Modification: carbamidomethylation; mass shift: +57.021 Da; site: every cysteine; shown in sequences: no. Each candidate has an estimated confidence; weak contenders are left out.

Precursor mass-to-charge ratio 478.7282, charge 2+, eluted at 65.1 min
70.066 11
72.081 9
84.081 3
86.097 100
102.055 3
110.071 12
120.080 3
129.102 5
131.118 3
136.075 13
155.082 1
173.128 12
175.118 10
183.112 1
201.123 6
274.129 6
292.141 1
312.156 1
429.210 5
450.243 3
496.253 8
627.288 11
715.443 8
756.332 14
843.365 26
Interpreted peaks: 86.097 -> imm L/I, 102.055 -> imm E, 136.075 -> imm Y, 173.128 -> a2, 175.118 -> y1, 183.112 -> b2-18, 201.123 -> b2, 312.156 -> b3-18, 496.253 -> y4, 627.288 -> y5, 756.332 -> y6, 843.365 -> y7
What it could be:
* ISEMASYR: almost certain
Modified residues: none | Formula: C40H65N11O14S | Calculated monoisotopic mass: 955.4433 Da | Error: -1.5 ppm | Bond coverage: 5 of 7 | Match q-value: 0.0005 | Protein's organism: Pseudomonas putida | Order not shown by the fragments: A5-Y7

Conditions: Organism: Pseudomonas putida KT2440. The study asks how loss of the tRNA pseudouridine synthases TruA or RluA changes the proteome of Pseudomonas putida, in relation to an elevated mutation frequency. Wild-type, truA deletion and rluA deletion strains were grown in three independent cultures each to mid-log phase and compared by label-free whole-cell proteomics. Proteins were cut into peptides with trypsin. The peptides were measured on LTQ Orbitrap XL.